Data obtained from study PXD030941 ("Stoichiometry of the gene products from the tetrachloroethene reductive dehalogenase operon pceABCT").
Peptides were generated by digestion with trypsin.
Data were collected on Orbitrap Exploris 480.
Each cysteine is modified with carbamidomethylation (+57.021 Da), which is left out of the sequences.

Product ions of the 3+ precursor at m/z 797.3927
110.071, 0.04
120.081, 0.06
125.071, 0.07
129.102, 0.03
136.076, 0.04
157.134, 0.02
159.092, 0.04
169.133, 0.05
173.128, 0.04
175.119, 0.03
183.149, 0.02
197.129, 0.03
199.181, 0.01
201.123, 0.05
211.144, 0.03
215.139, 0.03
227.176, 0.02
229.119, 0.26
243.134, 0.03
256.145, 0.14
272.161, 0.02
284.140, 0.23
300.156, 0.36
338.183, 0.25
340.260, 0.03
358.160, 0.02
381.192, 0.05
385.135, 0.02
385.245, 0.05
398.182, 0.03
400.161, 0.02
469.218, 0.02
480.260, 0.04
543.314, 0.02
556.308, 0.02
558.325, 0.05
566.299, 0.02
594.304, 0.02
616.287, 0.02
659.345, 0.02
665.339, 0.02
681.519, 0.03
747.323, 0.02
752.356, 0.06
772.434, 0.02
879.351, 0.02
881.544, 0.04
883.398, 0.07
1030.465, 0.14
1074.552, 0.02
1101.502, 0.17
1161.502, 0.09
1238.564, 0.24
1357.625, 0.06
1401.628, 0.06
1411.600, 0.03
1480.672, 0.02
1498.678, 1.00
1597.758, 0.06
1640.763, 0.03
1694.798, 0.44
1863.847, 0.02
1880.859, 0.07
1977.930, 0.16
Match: LDALPWPVPYHAFMGEIDYR
Confidence in the match: firm, 99%
Modifications: none; Formula: C114H160N26O29S; Precursor error: -0.1 ppm; Share of listed intensity explained: 84%; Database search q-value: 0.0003; Precursor neutral mass: 2389.156 Da; Residues whose order the peaks leave open: L1-D2, P5-W6, G15-D18
Annotation: 110.071 is Imm-H, 120.081 is Imm-F, 136.076 is Imm-Y, 159.092 is Imm-W, 169.133 is PV-CO internal, 175.119 is y1, 183.149 is LP-CO internal, 197.129 is PV internal, 201.123 is a2, 211.144 is LP internal, 215.139 is EI-CO internal, 229.119 is b2, 243.134 is EI internal, 256.145 is PW-CO internal, 272.161 is a3, 284.140 is PW internal, 300.156 is b3, 338.183 is y2, 358.160 is EID internal, 381.192 is PWP internal, 398.182 is PYH internal, 469.218 is PYHA internal, 480.260 is PWPV internal, 594.304 is PVPYH internal, 616.287 is PYHAF internal, 665.339 is PVPYHA internal, 747.323 is PYHAFM internal, 752.356 is y6, 883.398 is y7, 1030.465 is y8, 1101.502 is y9, 1238.564 is y10, 1401.628 is y11, 1480.672 is y12-H2O, 1498.678 is y12, 1597.758 is y13, 1694.798 is y14, 1863.847 is y15-NH3, 1977.930 is y16